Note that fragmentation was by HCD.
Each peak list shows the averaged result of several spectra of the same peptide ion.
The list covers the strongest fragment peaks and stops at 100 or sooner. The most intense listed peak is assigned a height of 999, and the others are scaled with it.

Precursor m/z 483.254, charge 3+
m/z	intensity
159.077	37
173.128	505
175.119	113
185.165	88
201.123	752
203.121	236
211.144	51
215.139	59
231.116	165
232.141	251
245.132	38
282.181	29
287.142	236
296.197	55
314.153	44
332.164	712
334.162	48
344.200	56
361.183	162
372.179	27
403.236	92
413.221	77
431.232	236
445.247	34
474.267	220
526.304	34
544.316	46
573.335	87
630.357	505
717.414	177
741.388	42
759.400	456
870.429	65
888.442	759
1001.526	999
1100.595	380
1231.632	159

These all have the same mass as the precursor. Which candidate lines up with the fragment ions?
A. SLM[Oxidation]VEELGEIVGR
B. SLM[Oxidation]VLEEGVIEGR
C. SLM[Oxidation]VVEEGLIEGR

SLM[Oxidation]VLEEGVIEGR, choice B.

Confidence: near certain, 99%
Matched peaks: 175.12 [y1]; 232.14 [y2]; 361.18 [y3]; 474.27 [y4]; 573.34 [y5]; 630.36 [y6]; 759.40 [y7]; 888.44 [y8]; 1001.53 [y9]; 1100.60 [y10]; 201.12 [b2]; 741.39 [y7-18]; 870.43 [y8-18]; 173.13 [a2]; 372.18 [int LEE]